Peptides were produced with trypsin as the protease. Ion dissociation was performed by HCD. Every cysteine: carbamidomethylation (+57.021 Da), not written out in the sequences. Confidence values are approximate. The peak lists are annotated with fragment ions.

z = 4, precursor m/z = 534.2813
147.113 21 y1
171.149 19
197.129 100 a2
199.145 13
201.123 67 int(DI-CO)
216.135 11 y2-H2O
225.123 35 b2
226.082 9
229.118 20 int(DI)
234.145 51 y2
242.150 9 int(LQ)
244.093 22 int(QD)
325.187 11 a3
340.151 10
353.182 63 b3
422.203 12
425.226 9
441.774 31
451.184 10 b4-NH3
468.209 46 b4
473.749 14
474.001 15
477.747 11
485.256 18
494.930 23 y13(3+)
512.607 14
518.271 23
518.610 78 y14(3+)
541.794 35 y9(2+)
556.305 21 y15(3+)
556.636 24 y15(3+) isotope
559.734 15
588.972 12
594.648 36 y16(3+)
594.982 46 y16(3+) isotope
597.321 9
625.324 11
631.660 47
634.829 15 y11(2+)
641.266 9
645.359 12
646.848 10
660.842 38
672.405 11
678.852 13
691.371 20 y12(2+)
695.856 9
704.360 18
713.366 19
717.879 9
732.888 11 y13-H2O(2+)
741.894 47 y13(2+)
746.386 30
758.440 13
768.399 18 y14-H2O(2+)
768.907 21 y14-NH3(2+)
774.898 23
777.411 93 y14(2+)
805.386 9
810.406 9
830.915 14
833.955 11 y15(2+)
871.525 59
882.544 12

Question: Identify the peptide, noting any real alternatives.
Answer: (pyro)-QLQDIATLADQRRAAHESK
Assignment confidence: 0.99

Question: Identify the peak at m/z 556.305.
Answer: At m/z 556.305: y15(3+), corresponding to the last 15 residues (IATLADQRRAAHESK), charge 3+.

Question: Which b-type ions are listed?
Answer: b2, b3 and b4.

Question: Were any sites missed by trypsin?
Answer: Yes: after R12 and R13 (2 in all).

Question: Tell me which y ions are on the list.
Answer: y1, y2, y9, y11, y12, y13, y14, y15 and y16.